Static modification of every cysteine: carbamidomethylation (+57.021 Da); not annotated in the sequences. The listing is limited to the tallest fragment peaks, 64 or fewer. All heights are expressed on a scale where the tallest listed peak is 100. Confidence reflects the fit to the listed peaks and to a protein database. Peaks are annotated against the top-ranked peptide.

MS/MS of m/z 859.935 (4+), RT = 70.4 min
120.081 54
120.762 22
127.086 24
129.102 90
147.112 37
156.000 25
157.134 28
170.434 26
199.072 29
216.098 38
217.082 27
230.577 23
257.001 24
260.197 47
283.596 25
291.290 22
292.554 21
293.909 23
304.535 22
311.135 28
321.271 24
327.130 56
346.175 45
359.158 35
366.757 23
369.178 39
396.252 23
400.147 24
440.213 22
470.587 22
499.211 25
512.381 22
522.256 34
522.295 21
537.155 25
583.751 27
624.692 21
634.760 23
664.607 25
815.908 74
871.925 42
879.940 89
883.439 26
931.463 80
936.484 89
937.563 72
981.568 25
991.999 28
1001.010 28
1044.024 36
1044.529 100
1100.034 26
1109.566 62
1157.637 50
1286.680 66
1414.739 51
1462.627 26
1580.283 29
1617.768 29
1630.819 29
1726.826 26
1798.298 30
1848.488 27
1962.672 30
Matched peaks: y1 = 147.112, y7 = 931.463, y9 = 1157.637, y10 = 1286.680, y11 = 1414.739, y13 = 1630.819, y13²⁺ = 815.908, y14²⁺ = 879.940, y15²⁺ = 936.484, y17²⁺ = 1044.024, b3 = 346.175, y1-H2O = 129.102, y16-NH3²⁺ = 991.999, y18-NH3²⁺ = 1100.034, TQE internal = 359.158, immonium F = 120.081
Putative IDs:
1) [Carbamyl]-SSKLTKDFSALESQLQDTQELLQEENRQK, good, 90%
Modified residues: carbamylation on the N-terminus
Molecular formula: C144H238N42O55
Theoretical neutral mass: 3435.7118 Da
Bond coverage: 10 of 28
Taxon: Homo sapiens
Order not fixed by the main ion series: S1-K3, L4-E12, S13-Q14, D17-T18, Q23-Q28

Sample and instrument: The specimen is from Homo sapiens. The sample: clinical group: histologically normal; time: fetal; material: ovary; extract: basic reversed-phase peptide fractionation; method: basic reversed-phase fractionation, LTQ Orbitrap Elite; fraction: 11. Peptides were produced with trypsin as the protease. Precursor fragmentation: HCD.